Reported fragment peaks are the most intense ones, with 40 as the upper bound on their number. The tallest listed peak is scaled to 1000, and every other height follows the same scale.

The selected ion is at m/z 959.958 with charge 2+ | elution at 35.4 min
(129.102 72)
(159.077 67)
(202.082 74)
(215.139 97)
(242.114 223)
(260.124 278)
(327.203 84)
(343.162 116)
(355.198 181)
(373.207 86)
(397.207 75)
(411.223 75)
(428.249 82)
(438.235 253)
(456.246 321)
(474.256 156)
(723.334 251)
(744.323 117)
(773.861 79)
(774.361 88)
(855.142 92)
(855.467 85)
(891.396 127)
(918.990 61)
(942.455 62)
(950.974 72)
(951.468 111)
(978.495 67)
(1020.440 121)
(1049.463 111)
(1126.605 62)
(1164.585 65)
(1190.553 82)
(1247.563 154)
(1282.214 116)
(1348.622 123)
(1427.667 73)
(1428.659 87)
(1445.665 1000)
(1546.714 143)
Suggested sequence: TGTLTPTGGLEFTMDYSK
P(correct): 0.99
Modified residues: none
Calculated monoisotopic mass: 1917.9030 Da
Bonds covered: 11 of 17
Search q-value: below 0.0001
Identified fragments: y13+ (1445.67) | b5-H2O+ (456.25) | b3+ (260.12) | y13++ (723.33) | b3-H2O+ (242.11) | b4-H2O+ (355.20) | b5+ (474.26) | y11+ (1247.56) | y14+ (1546.71) | y7+ (891.40) | y12+ (1348.62) | y8+ (1020.44) | y6+ (744.32) | internal-TL (215.14) | y14++ 13C (774.36) | y13-NH3+ (1428.66) | b4+ (373.21) | y10+ (1190.55) | y14++ (773.86) | y3+ (397.21) | y13-H2O+ (1427.67) | y1-H2O+ (129.10) | b2+ (159.08)

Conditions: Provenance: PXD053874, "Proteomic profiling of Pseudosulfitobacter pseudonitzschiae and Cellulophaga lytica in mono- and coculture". Organisms in this study: Cellulophaga lytica and Pseudosulfitobacter pseudonitzschiae. Sample details: material: cells from agar colonies; medium: RMAR agar (1.2% agar). Proteolytic enzyme: trypsin. Fragment spectra were generated by HCD and measured on Orbitrap Exploris 480.